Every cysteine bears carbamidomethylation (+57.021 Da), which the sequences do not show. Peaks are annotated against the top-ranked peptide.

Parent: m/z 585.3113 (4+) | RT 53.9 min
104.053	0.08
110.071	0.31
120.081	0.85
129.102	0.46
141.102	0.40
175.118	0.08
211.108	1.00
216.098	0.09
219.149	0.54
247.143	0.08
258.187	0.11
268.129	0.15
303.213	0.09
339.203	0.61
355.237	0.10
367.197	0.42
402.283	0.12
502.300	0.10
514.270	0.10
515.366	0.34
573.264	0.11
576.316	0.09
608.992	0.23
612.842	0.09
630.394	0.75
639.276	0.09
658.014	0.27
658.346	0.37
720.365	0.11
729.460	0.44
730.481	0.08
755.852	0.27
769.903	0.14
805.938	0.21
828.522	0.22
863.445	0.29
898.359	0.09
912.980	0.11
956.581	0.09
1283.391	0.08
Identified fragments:
- b2, 211.11
- Imm-F, 120.08
- y5, 630.39
- a4, 339.20
- int VF-28, 219.15
- y1-18, 129.10
- y6, 729.46
- b4, 367.20
- y16^3 isotope, 658.35
- y4, 515.37
- Imm-H, 110.07
- y14^2, 863.45
- y16^3, 658.01
- b13^2, 755.85
- y15^3, 608.99
- y7, 828.52
- y13^2, 805.94
- b3, 268.13
- y3, 402.28
- y15^2, 912.98
- y4^2, 258.19
- b5, 514.27
- y2, 303.21
- y10^2, 612.84
- y8, 956.58
- int VF, 247.14
- Imm-M, 104.05
Rank 1: IN[Ammonia-loss]GVFVDKEEHMQVVDLVRK (0.75)

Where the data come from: Sample: Homo sapiens. Experimental condition: run type: fraction series; material: kidney cortex biopsy, pooled; fraction: gel slice 11. Peptides were produced with trypsin as the protease. Mass spectrometer used: Q Exactive HF.